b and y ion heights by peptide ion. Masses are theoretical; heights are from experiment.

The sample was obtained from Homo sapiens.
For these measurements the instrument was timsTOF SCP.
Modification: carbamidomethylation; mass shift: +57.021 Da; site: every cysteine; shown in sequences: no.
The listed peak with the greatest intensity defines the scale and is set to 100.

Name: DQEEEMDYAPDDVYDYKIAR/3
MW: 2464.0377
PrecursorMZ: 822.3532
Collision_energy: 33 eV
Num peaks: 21
244.093 78 b2
246.156 58 y2
325.703 67 y5++
359.240 55 y3
373.135 75 b3
487.335 79 y4
502.178 97 b4
629.309 73 y10++
631.221 46 b5
650.398 57 y5
677.836 98 y11++
713.354 100 y12++
765.425 27 y6
794.886 80 y13++
852.399 73 y14++
877.288 51 b7
917.919 46 y15++
982.441 78 y16++
1046.962 72 y17++
1111.388 38 b9
1111.483 22 y18++

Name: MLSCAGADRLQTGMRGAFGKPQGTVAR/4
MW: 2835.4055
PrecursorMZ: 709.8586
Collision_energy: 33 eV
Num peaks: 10
332.164 47 b3
364.706 100 y7++
428.754 69 y8++
503.294 58 y5
566.317 43 y11++
631.352 77 y6
728.405 23 y7
806.317 32 b8
817.433 59 y16++
881.462 80 y17++

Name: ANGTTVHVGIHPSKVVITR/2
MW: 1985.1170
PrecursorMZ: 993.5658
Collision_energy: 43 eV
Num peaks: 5
276.167 55 y2
389.251 100 y3
681.331 45 b7
950.505 91 b10
1087.564 84 b11